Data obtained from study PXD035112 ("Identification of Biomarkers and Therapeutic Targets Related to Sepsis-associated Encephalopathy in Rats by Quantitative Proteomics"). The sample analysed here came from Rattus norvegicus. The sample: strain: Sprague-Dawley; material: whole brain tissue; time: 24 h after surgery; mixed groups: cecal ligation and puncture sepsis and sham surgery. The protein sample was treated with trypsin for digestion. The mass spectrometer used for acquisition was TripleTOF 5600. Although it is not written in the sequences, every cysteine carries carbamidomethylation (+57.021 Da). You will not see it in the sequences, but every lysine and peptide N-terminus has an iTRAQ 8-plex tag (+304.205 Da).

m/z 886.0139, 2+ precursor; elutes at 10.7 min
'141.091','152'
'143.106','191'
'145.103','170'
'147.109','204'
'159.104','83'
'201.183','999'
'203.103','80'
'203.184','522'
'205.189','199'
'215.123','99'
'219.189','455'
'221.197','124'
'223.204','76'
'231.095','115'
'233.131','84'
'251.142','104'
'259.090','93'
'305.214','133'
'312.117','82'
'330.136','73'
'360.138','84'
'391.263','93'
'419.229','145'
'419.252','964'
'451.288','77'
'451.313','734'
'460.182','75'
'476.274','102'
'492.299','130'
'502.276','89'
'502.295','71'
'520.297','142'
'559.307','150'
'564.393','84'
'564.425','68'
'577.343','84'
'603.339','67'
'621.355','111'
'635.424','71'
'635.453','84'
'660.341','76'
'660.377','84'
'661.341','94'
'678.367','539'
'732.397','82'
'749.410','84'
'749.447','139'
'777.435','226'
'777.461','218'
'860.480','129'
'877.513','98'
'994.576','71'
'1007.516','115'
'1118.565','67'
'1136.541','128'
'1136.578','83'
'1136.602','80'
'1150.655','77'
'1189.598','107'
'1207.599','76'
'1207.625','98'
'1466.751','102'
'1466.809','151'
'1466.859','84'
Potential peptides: {"NTTGVTEEALK": "secure"}
Modifications: only the fixed ones | Bond coverage: 9 of 10 | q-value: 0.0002
Matched peaks: 451.31 y1; 564.39 y2; 635.42 y3; 994.58 y6; 1150.66 y8; 419.25 b1; 520.30 b2; 621.36 b3; 678.37 b4; 777.44 b5; 1007.52 b7; 1136.58 b8; 1207.60 b9; 502.30 b2-H2O; 603.34 b3-H2O; 661.34 b4-NH3; 860.48 b6-H2O; 1118.57 b8-H2O; 1189.60 b9-H2O; 391.26 a1; 492.30 a2; 360.14 int(TEE)